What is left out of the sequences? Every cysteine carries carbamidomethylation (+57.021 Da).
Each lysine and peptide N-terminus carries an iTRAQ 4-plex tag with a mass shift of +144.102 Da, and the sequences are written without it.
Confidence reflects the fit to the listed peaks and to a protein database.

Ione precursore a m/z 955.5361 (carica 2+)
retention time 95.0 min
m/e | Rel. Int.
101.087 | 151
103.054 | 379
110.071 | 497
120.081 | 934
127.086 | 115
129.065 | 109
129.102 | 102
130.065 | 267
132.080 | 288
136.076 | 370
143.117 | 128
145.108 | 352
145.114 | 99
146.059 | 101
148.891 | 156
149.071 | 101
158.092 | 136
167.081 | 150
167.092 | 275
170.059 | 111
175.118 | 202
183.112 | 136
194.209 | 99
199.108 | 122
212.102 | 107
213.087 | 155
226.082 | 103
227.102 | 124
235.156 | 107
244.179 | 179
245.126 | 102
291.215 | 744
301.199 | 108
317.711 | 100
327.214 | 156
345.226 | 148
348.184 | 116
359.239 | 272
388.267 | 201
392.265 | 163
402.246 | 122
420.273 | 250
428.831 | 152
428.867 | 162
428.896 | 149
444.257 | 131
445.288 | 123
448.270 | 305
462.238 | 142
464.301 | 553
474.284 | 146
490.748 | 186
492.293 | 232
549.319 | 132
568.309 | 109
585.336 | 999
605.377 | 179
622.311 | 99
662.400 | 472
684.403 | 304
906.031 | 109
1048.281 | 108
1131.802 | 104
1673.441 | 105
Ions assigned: 110.071 is immonium H, 120.081 is immonium F, 145.108 is intact tag, 158.092 is y1-17, 175.118 is y1, 199.108 is internal PE-28, 227.102 is internal PE, 244.179 is b1, 327.214 is b2-18, 345.226 is b2, 359.239 is y3, 464.301 is a3, 474.284 is b3-18, 492.293 is b3, 568.309 is y9^2, 585.336 is y5, 605.377 is b4, 662.400 is b5, 684.403 is y6
Possible identities:
  VTFLGLQHWVPELAR	0.99
PTMs: only the fixed ones
Theoretical neutral mass: 1909.0696 Da
Share of listed intensity explained: 45%
Protein: Lactadherin (MFGE8, Q08431)
Position in protein: 93-107
Stretches of unproven order: Q7-W9, P11-E12, L13-A14

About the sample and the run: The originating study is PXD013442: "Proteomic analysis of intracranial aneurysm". Sample origin: Homo sapiens. The digest was prepared with trypsin. MS2 spectra: HCD, acquired on LTQ Orbitrap.